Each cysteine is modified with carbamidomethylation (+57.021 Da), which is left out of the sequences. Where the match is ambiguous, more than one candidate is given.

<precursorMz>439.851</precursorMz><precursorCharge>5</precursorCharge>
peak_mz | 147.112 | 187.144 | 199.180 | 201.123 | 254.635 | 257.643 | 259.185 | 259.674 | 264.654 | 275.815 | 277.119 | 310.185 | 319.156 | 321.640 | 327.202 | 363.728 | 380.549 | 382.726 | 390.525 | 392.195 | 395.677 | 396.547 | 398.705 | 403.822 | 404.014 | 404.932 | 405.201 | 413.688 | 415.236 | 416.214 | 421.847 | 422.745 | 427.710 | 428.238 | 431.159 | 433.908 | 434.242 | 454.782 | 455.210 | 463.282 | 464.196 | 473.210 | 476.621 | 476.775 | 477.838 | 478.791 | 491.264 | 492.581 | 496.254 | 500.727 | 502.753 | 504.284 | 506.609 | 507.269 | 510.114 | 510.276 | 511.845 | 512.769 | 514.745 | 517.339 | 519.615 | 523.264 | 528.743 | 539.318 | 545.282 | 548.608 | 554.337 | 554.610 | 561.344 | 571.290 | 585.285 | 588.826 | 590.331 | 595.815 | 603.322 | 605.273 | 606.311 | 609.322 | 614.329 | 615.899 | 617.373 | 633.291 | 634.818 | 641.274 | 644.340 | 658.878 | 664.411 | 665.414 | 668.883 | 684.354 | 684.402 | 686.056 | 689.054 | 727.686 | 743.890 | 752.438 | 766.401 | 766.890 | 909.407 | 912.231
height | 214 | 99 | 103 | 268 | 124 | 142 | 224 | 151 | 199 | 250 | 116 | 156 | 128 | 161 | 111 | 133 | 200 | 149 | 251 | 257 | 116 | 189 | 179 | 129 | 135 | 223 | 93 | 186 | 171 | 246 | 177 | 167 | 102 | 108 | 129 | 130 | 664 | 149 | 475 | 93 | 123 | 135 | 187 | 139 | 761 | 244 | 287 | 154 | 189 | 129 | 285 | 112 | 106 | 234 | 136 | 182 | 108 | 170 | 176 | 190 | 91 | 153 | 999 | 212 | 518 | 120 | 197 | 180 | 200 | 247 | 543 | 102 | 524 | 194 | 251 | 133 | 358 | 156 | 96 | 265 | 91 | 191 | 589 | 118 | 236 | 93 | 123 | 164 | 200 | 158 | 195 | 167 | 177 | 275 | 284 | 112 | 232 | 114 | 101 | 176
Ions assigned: none
Proposed sequence: unidentified

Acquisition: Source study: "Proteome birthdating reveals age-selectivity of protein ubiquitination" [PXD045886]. Species of origin: Homo sapiens. Sample conditions: treatment: vehicle (DMSO). The digest was prepared with trypsin. Spectra were acquired by HCD fragmentation; the instrument was Orbitrap Fusion Lumos.